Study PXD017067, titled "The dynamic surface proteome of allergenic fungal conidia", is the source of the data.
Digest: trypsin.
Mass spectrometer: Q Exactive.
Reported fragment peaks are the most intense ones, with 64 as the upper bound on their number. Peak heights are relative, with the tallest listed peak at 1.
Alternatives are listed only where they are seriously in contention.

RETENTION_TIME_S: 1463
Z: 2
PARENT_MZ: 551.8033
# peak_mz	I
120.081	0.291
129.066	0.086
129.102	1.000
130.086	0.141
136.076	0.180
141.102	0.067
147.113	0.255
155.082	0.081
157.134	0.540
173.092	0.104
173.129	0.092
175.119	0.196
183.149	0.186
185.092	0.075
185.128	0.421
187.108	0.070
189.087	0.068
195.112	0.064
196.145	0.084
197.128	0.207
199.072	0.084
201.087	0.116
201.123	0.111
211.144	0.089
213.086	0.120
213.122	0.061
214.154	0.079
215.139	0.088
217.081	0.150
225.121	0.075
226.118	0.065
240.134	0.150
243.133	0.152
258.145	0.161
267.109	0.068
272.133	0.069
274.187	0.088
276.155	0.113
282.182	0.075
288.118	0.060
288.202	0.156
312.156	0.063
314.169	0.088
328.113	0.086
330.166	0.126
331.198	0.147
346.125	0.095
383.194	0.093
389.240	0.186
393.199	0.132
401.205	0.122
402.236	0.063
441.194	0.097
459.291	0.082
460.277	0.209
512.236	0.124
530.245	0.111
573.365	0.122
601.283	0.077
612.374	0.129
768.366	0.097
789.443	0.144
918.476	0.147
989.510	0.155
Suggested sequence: IAESELALEK [firm, 99%]
Monoisotopic mass: 1101.5918 Da
Bonds covered: 9 of 9
Observed mass: 1101.592 Da
Cleavage: one end was not made by the enzyme
Matched peaks:
129.102: y1-H2O
130.086: y1-NH3
147.113: y1
157.134: a2
185.128: b2
258.145: y2-H2O
276.155: y2
288.118: internal-AES
312.156: internal-SEL-H2O
314.169: b3
328.113: internal-ESE-H2O
330.166: internal-SEL
346.125: internal-ESE
383.194: b4-H2O
389.240: y3
401.205: b4
460.277: y4
512.236: b5-H2O
530.245: b5
573.365: y5
789.443: y7
918.476: y8
989.510: y9